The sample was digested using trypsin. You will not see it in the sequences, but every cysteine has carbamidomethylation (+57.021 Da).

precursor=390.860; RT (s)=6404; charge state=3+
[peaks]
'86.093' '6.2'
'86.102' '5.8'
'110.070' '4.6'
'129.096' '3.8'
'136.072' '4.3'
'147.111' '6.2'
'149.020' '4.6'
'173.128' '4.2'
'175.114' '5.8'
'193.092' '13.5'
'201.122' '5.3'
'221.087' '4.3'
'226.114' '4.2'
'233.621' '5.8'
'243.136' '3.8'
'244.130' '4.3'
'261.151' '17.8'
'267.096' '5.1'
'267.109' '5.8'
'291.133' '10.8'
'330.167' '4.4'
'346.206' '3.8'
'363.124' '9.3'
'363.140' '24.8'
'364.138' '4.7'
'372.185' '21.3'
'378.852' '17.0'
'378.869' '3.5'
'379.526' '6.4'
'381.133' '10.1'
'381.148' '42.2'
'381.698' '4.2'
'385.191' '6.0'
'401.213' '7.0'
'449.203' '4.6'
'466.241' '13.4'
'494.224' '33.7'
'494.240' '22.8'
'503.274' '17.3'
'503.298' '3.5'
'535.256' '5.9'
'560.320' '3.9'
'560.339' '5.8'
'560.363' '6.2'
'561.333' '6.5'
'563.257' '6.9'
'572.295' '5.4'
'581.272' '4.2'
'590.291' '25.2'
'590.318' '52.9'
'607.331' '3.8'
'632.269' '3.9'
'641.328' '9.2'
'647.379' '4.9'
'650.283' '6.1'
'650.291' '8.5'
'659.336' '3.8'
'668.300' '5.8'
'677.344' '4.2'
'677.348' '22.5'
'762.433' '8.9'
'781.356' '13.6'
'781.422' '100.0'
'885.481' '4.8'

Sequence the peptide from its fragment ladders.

From precursor m/z 390.860 and charge 3+, the neutral mass comes to 1169.558 Da.

y series read C-terminus first; origin at water plus a proton (19.018):
y1 147.111: +128.093 = K
y2 261.151: +114.040 = N
y4 503.274: +242.123 = maybe E + L/I, or K + N; order not shown
y5 590.318: +87.044 = S
y6 677.348: +87.030 = S
Intact peptide (MH+) less the final y ion: 493.22 = unidentified residues

b ions in order from the N-terminus, measured from a proton (1.007):
b2 267.109: +266.102 = maybe E + H; order not shown
b3 381.148: +114.039 = N
b4 494.240: +113.092 = L/I
b5 581.272: +87.032 = S
b6 668.300: +87.028 = S

What the steps support is [266.102 Da]NLSS[242.123 Da]NK; they leave the rest open. Leu and Ile weigh the same, so both are written L.

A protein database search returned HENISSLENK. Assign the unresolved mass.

Gap 266.102 -> HE (266.102)
Gap 242.123 -> LE (242.127)
Its calculated mass is 1169.568 Da, and the precursor gives 1169.558.

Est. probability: 99%
Fragment annotation: [(147.111, "y_1+ +K"), (261.151, "y_2+ +N"), (503.274, "y_4+ +LE"), (590.318, "y_5+ +S"), (677.348, "y_6+ +S"), (267.109, "b_2+ +HE"), (381.148, "b_3+ +N"), (494.240, "b_4+ +I"), (581.272, "b_5+ +S"), (291.133, "b_5++"), (668.300, "b_6+ +S"), (244.130, "y_2-NH3+"), (372.185, "y_3-H2O+"), (243.136, "y_4-H2O++"), (572.295, "y_5-H2O+"), (659.336, "y_6-H2O+"), (330.167, "y_6-H2O++"), (363.140, "b_3-H2O+"), (563.257, "b_5-H2O+"), (650.291, "b_6-H2O+"), (466.241, "a_4+"), (385.191, "parent-NH3+++"), (173.128, "int. IS-CO"), (201.122, "int. IS"), (110.070, "immonium H")]